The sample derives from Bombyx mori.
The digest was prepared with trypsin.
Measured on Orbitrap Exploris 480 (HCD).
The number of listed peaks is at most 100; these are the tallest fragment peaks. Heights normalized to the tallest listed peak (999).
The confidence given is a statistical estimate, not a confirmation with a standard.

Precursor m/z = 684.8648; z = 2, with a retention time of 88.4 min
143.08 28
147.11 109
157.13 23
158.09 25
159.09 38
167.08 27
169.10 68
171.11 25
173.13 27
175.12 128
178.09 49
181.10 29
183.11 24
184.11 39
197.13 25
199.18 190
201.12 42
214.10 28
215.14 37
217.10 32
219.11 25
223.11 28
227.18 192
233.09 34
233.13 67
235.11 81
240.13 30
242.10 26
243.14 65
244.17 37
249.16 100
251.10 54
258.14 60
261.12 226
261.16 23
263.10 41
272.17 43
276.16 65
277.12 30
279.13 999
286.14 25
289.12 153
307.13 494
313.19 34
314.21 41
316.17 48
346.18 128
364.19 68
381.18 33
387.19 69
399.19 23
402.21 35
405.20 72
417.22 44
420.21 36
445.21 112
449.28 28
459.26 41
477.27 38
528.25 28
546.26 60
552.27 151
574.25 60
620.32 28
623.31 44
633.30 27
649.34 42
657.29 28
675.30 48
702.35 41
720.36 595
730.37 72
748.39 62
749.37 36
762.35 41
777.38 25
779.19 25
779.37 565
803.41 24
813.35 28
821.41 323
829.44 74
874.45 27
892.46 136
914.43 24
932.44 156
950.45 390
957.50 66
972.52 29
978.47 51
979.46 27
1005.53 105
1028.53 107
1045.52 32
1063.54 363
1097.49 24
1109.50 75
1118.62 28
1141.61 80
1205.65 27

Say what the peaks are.
y1 +R	175.12
y6	779.37
y7 +L	892.46
y8 +L	1005.53
y9 +I	1118.62
y10 +S	1205.65
b2 +YS	251.10
b3 +I	364.19
b4 +L	477.27
y1-NH3	158.09
y6-NH3	762.35
y6-H2O++	381.18
y7-H2O	874.45
b2-H2O	233.09
b3-H2O	346.18
b4-H2O	459.26
a2	223.11
a4	449.28

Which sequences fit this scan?
YSILLPTYNER [0.99]
Probable second peptide in the scan: IIIAQVNVNMPR (2+), giving b2 227.18, y2 272.17, y6 730.37, y7 829.44, y8 957.50, y9 1028.53, y10 1141.61